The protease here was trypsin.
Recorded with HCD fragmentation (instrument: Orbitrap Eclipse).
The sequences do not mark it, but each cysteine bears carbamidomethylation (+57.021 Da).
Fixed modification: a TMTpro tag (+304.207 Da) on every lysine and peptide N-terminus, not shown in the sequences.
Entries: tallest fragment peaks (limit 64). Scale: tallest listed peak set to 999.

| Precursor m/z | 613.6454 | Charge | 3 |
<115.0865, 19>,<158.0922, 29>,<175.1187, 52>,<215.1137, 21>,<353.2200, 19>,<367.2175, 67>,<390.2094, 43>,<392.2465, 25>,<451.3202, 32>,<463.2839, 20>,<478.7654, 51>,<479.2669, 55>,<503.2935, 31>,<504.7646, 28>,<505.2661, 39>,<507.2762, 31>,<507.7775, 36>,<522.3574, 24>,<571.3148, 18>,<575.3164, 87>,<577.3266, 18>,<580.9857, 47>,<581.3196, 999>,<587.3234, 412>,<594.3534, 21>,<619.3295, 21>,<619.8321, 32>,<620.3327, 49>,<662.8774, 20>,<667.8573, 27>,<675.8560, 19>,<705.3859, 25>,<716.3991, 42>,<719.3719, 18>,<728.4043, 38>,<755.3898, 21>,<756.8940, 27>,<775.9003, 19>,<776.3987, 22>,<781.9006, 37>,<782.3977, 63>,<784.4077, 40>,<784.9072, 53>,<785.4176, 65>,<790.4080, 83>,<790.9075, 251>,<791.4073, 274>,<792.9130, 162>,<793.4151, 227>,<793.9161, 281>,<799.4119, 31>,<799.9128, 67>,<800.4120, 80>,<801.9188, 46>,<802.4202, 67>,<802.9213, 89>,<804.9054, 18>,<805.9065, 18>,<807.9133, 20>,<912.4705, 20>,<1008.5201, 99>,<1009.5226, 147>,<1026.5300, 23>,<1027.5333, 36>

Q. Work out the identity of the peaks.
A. 1008.5201 (y11-H3PO4), 367.2175 (b5²⁺), 479.2669 (b8-H3PO4²⁺ isotope), 175.1187 (y1), 478.7654 (b8-H3PO4²⁺), 620.3327 (b11-H3PO4²⁺ isotope), 580.9857 (p-H3PO4³⁺), 390.2094 (y4), 716.3991 (b5-NH3), 728.4043 (y7), 507.7775 (b9-H3PO4²⁺ isotope), 619.8321 (b11-H3PO4²⁺), 507.2762 (b9-H3PO4²⁺), 503.2935 (y5), 158.0922 (y1-NH3), 504.7646 (y11-H3PO4²⁺), 392.2465 (b1), 215.1137 (y2-NH3), 463.2839 (b2), 577.3266 (b4)

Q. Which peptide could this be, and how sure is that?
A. SAGGRPGS[Phospho]GPQLGTGR
Confidence: 99%